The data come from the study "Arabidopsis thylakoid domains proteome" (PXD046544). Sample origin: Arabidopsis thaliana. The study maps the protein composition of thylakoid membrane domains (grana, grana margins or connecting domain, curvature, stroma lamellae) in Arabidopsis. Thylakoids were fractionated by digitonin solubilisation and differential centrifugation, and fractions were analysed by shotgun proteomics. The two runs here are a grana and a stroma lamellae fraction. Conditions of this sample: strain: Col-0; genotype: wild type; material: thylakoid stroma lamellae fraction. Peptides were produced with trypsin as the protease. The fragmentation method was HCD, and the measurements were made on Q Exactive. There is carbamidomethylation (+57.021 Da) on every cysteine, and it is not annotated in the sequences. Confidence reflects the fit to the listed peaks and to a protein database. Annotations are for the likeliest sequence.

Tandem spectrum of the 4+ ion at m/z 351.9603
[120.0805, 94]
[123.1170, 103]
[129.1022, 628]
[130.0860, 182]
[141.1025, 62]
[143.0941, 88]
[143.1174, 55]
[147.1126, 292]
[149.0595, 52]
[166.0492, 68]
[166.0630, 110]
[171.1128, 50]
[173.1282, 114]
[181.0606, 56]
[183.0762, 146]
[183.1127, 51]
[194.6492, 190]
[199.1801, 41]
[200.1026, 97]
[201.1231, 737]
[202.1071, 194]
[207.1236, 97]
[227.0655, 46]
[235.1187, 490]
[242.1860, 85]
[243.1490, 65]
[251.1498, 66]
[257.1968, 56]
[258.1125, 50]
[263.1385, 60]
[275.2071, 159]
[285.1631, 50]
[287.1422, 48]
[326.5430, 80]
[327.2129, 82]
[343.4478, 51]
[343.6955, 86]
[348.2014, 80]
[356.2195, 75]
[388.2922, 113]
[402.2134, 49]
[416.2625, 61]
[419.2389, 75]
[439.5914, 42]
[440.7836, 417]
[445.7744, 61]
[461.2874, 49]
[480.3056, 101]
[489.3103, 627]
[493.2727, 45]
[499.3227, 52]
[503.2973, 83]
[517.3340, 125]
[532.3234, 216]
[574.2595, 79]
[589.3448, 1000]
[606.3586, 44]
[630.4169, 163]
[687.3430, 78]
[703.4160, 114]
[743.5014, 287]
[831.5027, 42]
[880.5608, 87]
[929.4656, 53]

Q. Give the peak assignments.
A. 147.1126 = y1, 275.2071 = y2, 388.2922 = y3, 194.6492 = y3++, 517.3340 = y4, 630.4169 = y5, 743.5014 = y6, 880.5608 = y7, 440.7836 = y7++, 489.3103 = y8++, 326.5430 = y8+++, 200.1026 = b2, 129.1022 = y1-H2O, 130.0860 = y1-NH3, 257.1968 = y2-H2O, 499.3227 = y4-H2O, 480.3056 = y8-H2O++, 183.0762 = b2-NH3, 348.2014 = internal-LPH, 356.2195 = internal-LLE, 461.2874 = internal-LPHL, 493.2727 = internal-HLLE, 703.4160 = internal-PHLLEL

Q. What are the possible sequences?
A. AQDLPHLLELKK
Assignment confidence: confident, 99%

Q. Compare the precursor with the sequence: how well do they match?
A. The theoretical m/z is 351.9607, which gives an error of -1.1 ppm.

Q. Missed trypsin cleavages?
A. 1 (after K11).

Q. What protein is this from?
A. K(+) efflux antiporter 3, chloroplastic (KEA3, Q9M0Z3), residues 630 to 641 (shared; other genes: 2).